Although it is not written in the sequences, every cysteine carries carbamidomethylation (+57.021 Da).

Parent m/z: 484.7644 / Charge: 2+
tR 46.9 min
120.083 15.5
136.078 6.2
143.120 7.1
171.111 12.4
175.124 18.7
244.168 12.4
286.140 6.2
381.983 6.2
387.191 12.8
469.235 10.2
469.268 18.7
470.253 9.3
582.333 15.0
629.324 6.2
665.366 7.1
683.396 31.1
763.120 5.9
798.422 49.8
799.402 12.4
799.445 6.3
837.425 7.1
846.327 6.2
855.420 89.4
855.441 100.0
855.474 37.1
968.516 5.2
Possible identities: {"IGARPSDPR": "possible"}
Neutral mass: 967.514 Da
What each peak is: {"a2+": 143.120, "b2+": 171.111, "y5++": 286.140, "b6+": 582.333, "y7+": 798.422, "y8-H2O+": 837.425, "y8+": 855.441, "prec+": 968.516}

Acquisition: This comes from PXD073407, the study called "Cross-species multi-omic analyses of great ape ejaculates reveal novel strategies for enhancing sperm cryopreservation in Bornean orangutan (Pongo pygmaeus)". The study's record names Pan troglodytes and Pongo pygmaeus. Ejaculates were centrifuged to separate seminal plasma from PBS-washed sperm. Proteins were run on 10% SDS-PAGE and each lane cut into 4 slices, then reduced, alkylated and digested with Lys-C/trypsin. Peptides were desalted and analysed by LC-MS/MS on an Orbitrap Fusion and searched against human SwissProt with Mascot. The sample: material: sperm cells. The digesting enzyme was trypsin. Which instrument? Orbitrap Fusion.